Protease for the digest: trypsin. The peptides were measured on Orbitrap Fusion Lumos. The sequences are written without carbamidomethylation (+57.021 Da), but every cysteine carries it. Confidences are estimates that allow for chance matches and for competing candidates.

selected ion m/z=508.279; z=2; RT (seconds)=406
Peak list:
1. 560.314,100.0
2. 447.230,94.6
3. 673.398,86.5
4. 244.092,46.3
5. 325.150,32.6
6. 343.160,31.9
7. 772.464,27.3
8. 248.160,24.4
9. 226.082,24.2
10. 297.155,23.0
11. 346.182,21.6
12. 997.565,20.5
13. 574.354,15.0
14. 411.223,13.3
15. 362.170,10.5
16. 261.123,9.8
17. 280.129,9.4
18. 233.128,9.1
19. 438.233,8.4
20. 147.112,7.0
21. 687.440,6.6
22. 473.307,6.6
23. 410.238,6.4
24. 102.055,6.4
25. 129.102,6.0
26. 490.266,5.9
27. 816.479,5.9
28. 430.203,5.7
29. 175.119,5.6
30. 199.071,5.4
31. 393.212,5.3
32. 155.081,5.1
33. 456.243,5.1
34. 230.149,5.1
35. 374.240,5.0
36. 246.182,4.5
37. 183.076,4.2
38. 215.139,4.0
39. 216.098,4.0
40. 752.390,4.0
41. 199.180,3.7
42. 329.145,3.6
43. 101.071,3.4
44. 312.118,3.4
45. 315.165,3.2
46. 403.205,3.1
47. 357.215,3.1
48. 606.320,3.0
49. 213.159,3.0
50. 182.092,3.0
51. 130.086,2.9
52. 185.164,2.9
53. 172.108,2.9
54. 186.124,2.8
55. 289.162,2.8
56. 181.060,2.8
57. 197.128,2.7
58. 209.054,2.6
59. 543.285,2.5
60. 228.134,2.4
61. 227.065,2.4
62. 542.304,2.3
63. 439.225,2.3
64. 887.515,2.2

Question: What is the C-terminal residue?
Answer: It is arginine (R).

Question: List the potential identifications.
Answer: ENVLITGGGR - 0.99

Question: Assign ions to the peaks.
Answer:
  102.055 a1
  175.119 y1
  185.164 int(VL-CO)
  197.128 int(IT-H2O)
  213.159 int(VL)
  215.139 int(IT)
  216.098 a2
  226.082 b2-H2O
  227.065 b2-NH3
  244.092 b2
  289.162 y3
  315.165 a3
  325.150 b3-H2O
  343.160 b3
  346.182 y4
  430.203 y5-NH3
  438.233 b4-H2O
  447.230 y5
  456.243 b4
  542.304 y6-H2O
  543.285 y6-NH3
  560.314 y6
  673.398 y7
  772.464 y8
Probably mixed in: QAELTVQVK, charge 2, m/z 508.29; its peaks: y1 147.112, y2 246.182, b3 329.145, y3 374.240, y4 473.307, y5 574.354, y6 687.440, y7 816.479, y8 887.515